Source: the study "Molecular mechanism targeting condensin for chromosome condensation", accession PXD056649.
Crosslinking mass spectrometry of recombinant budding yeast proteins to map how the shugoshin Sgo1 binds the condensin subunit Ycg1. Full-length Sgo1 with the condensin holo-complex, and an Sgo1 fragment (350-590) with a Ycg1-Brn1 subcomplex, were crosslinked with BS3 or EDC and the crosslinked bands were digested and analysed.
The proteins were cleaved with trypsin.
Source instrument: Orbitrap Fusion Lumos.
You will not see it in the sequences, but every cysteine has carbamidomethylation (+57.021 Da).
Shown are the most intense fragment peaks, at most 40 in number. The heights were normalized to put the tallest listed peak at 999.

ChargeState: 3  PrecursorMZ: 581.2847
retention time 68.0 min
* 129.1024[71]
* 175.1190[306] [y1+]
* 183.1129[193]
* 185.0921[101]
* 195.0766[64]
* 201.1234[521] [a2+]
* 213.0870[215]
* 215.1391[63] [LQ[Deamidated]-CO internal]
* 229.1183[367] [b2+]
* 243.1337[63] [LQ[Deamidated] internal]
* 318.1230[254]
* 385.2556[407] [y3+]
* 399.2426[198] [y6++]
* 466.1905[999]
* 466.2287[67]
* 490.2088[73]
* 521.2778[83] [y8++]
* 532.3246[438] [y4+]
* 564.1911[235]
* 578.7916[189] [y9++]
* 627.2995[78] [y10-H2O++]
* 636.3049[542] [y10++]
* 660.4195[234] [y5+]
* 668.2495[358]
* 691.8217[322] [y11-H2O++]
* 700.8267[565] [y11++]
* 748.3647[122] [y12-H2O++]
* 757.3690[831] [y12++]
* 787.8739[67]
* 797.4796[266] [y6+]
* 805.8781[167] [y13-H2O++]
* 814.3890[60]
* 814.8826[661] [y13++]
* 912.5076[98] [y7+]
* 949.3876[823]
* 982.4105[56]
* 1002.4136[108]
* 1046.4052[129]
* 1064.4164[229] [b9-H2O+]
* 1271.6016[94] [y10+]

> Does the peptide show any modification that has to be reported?
Yes. Mods: deamidation on Q4.

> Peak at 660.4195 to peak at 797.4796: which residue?
Gap 137.0601: histidine (H), residue mass 137.0589.

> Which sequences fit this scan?
LDLQ[Deamidated]DDEDHKFPIR (confidence 99%)

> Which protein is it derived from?
Condensin complex subunit 2 (BRN1, P38170), residues 619 to 632.

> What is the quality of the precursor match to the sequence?
Calculated m/z 581.2846 implies an error of +0.2 ppm.